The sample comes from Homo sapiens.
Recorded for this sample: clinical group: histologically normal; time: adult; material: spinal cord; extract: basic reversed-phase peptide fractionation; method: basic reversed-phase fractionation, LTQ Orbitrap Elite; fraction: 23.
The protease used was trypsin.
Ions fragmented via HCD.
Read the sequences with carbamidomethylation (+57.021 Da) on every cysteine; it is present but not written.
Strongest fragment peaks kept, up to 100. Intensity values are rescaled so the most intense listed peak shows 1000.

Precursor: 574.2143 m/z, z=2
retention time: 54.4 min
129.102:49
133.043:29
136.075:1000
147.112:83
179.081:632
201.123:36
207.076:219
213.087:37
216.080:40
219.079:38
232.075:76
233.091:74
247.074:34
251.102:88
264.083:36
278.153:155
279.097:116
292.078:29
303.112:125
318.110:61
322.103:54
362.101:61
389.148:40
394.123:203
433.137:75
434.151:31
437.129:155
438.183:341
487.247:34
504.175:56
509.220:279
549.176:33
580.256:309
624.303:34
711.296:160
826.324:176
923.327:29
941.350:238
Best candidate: (+43.01)-YDDMAACMK
Conf.: near certain, 99%
Mods: carbamylation on the N-terminus
Elemental formula: C45H70N12O17S3
Theoretical neutral mass: 1146.4144 Da
Share of listed intensity explained: 85%
Protein match: 14-3-3 protein zeta/delta (YWHAZ, P63104)
Residues: 19-27
Observed mass: 1146.414 Da
Order not fixed by the main ion series: none
Peaks accounted for:
  129.102 y1-H2O
  133.043 imm. C(cam)
  136.075 imm. Y
  147.112 y1
  179.081 a1
  207.076 b1
  219.079 int(DM-CO)
  232.075 int(AC)
  247.074 int(DM)
  264.083 int(CM-CO)
  278.153 y2
  292.078 int(CM)
  303.112 int(AAC)
  318.110 int(DMA)
  322.103 b2
  362.101 int(DDM)
  389.148 int(DMAA)
  433.137 int(DDMA)
  434.151 int(MAAC)
  437.129 b3
  438.183 y3
  509.220 y4
  580.256 y5
  711.296 y6
  826.324 y7
  941.350 y8